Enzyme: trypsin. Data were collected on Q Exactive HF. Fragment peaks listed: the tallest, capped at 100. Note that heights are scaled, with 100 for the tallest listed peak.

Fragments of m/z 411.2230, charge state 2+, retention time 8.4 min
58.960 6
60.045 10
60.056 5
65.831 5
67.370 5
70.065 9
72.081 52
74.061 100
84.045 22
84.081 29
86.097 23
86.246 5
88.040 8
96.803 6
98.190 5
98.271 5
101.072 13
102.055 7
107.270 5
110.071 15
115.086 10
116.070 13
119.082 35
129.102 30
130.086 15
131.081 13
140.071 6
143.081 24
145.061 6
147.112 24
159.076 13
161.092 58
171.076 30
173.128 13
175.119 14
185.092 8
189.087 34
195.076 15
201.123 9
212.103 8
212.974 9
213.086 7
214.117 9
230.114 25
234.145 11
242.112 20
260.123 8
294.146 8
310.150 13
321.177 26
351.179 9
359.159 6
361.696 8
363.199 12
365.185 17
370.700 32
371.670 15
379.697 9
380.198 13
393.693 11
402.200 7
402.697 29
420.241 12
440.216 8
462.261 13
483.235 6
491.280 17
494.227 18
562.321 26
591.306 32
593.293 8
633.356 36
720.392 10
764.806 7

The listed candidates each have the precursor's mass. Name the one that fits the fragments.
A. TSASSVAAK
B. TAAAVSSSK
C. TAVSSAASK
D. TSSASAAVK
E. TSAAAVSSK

E: TSAAAVSSK.

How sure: firm
Annotated peaks:
immonium S	60.045
immonium V	72.081
a1	74.061
immonium K-17	84.081
internal AA-28	115.086
y1-18	129.102
y1-17	130.086
internal SA-28	131.081
internal AA	143.081
y1	147.112
internal SA	159.076
a2	161.092
b2-18	171.076
b2	189.087
internal SAA-18	212.103
internal AAA	214.117
internal SAA	230.114
y2	234.145
b3-18	242.112
b3	260.123
y3	321.177
b5	402.200
y4	420.241
y5	491.280
y6	562.321
y7	633.356
y8	720.392